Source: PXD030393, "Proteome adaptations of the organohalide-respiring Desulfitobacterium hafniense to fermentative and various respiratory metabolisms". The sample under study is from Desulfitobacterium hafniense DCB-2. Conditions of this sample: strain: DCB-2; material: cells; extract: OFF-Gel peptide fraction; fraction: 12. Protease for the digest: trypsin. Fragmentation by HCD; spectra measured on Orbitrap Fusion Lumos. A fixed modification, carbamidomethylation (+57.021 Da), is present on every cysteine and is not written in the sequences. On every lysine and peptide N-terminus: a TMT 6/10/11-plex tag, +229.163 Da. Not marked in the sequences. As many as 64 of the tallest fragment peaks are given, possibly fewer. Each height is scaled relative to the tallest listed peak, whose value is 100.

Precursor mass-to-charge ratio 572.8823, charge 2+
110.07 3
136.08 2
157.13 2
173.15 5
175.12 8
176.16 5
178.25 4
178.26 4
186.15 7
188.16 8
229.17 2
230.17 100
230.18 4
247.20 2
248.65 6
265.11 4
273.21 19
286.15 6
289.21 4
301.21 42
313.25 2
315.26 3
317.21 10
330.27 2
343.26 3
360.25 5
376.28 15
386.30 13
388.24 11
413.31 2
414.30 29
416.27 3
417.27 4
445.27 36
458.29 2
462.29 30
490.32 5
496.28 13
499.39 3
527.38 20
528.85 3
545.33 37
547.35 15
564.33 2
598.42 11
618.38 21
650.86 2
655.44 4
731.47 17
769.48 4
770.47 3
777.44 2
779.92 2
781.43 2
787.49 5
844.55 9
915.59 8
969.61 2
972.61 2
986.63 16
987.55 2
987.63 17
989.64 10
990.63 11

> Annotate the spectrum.
376.28 [y1+], 490.32 [y2+], 547.35 [y3+], 618.38 [y4+], 731.47 [y5+], 844.55 [y6+], 301.21 [b1+], 414.30 [b2+], 527.38 [b3+], 598.42 [b4+], 655.44 [b5+], 769.48 [b6+], 273.21 [a1+], 386.30 [a2+], 499.39 [a3+], 230.17 [intact tag]

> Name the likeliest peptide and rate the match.
AILAGNK (99%)

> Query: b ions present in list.
b1, b2, b3, b4, b5 and b6.

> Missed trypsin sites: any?
No, none.